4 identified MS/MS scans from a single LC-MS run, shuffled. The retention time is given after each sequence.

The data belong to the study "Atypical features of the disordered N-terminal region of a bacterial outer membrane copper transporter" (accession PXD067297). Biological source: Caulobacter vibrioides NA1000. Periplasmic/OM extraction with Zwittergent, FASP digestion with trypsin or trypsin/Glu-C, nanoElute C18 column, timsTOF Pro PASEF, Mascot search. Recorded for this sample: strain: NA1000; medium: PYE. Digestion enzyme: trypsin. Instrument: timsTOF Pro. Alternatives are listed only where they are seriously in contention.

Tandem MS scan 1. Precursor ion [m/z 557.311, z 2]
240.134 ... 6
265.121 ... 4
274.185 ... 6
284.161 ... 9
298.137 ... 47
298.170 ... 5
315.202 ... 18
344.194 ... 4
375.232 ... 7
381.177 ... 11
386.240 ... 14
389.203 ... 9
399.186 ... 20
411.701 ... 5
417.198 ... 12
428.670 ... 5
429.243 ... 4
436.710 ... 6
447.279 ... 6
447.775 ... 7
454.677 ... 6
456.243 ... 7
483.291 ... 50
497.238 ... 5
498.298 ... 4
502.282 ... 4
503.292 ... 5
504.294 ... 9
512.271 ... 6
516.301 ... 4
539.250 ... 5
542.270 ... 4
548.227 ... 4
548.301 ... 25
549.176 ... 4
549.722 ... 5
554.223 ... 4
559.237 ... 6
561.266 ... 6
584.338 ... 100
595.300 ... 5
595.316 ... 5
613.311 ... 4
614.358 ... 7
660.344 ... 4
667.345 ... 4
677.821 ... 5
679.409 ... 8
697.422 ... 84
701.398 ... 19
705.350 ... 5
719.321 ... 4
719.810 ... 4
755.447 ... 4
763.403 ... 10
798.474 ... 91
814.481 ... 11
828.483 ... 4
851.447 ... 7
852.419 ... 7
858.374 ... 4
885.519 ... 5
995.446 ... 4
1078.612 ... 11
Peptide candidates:
  DSLTITPAPAK - 0.99
Peak identities:
ion	m/z
y6	584.34
y8	798.47
y7	697.42
y5	483.29
b3-H2O	298.14
p-H2O²⁺	548.30
b4-H2O	399.19
y3	315.20
y4	386.24
b4	417.20
y6-NH3²⁺	284.16
a4	389.20
y7-H2O	679.41
b5-H2O	512.27
internal-APA	240.13
y9-H2O²⁺	447.28
RT: 26.4 min

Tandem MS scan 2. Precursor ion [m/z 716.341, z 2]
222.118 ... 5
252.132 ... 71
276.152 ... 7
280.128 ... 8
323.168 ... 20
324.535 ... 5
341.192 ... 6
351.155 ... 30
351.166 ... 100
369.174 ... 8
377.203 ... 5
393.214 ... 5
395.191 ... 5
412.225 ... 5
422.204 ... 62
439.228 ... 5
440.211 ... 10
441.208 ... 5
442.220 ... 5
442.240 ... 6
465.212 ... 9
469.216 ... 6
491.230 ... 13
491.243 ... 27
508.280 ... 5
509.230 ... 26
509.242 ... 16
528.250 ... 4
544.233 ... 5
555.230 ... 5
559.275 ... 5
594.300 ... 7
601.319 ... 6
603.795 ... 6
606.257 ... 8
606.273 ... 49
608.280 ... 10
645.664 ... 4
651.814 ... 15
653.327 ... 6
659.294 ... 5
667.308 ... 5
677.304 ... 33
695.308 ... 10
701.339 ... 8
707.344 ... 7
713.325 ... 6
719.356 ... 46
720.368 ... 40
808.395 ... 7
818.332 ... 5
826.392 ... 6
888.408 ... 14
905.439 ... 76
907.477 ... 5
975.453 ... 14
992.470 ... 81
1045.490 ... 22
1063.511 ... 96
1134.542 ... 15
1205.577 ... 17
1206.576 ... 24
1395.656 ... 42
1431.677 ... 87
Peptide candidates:
  EPAAASWLDNTEK - 0.99
Peak identities:
ion	m/z
b4-H2O	351.17
y9	1063.51
p	1431.68
y8	992.47
y7	905.44
b5-H2O	422.20
y5	606.27
y6	719.36
y4	491.24
b6-H2O	509.23
y11 iso1	1206.58
y9-H2O	1045.49
y11	1205.58
y12²⁺	651.81
y10	1134.54
y7-NH3	888.41
y8-NH3	975.45
b5	440.21
b7-H2O	695.31
b3-H2O	280.13
b4	369.17
y6-H2O	701.34
y11-H2O²⁺	594.30
p-H2O²⁺	707.34
b8-H2O	808.40
y2	276.15
b7	713.33
y3	377.20
RT: 32.7 min

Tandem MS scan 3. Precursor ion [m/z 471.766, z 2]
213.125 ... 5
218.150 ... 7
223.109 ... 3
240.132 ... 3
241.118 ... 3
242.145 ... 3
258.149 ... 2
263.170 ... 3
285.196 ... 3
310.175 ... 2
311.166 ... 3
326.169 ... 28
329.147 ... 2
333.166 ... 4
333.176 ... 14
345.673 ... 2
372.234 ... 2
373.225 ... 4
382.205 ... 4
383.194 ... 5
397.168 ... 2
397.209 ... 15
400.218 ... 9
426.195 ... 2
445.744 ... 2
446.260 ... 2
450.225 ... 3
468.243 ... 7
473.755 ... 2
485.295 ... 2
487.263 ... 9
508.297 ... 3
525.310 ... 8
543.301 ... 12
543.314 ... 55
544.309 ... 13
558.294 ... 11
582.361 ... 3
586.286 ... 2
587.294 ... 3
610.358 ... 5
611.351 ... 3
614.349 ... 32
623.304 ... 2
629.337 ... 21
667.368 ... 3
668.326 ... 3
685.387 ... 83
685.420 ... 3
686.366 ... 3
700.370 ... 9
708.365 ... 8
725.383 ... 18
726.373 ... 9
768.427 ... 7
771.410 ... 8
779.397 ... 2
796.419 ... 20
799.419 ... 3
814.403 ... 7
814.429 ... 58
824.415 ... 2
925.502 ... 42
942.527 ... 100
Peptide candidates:
  KEAAPLDAK - 0.99
Peak identities:
ion	m/z
p	942.53
y7	685.39
y8	814.43
y5	543.31
y6	614.35
internal-PLD	326.17
b8	796.42
b7	725.38
internal-APLD	397.21
y3	333.18
b4	400.22
a8	768.43
y2	218.15
b6	610.36
b4-NH3	383.19
b4-H2O	382.21
b2-NH3	241.12
b2-H2O	240.13
a6	582.36
b8-NH3	779.40
y4	446.26
RT: 10.9 min

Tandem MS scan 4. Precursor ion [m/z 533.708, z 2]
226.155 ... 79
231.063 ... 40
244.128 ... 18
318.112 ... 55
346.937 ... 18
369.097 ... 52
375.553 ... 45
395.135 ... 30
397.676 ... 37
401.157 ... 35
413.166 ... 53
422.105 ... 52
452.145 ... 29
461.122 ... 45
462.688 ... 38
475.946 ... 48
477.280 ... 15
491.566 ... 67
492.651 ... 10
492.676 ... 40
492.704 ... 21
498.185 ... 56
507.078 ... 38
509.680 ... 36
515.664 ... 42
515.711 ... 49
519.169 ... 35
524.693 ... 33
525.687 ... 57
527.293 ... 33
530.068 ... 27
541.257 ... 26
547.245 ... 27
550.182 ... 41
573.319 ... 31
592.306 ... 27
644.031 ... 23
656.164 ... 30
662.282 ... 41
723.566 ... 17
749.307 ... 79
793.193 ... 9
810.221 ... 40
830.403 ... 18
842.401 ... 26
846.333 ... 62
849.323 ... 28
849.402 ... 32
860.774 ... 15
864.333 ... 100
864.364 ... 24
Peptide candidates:
  AMDSN(+0.98)DQER - 0.90
  AMDSNDQ(+0.98)ER - 0.05
Peak identities under the best match:
ion	m/z
y7	864.33
y6	749.31
y7-H2O	846.33
y8²⁺	498.19
b3	318.11
y5	662.28
y4	547.25
RT: 8.4 min